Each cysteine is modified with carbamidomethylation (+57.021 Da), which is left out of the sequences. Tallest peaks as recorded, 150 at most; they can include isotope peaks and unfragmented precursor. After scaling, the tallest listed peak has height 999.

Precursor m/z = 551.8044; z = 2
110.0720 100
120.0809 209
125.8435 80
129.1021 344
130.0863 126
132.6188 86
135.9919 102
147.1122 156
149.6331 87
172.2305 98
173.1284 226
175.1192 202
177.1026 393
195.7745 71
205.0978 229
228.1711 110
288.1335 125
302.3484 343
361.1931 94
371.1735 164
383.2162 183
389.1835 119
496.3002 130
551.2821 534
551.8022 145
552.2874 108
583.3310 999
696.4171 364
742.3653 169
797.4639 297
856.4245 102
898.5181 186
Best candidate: GFTTISIAHR
Confidence: high
Close rivals: -
PTMs: none; Formula: C49H79N15O14; Share of listed intensity explained: 55%; Bonds covered: 7 of 9; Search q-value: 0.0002; Organism: Saccharomyces cerevisiae; Stretches of unproven order: G1-F2, A8-H9
Ions assigned:
- 583.3310: y5+
- 177.1026: a2+
- 696.4171: y6+
- 797.4639: y7+
- 205.0978: b2+
- 120.0809: immonium F
- 175.1192: y1+
- 898.5181: y8+
- 383.2162: y3+
- 551.8022: precursor++
- 496.3002: y4+
- 288.1335: b3-H2O+
- 389.1835: b4-H2O+
- 110.0720: immonium H

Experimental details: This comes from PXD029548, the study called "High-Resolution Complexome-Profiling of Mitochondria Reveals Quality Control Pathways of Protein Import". Sampled organism(s): Saccharomyces cerevisiae. Sample conditions: material: isolated mitochondria; extract: digitonin-solubilised protein complexes, blue native gel slice; fraction: gel slice 113. The enzyme used for digestion was trypsin. Run on Orbitrap Exploris 480.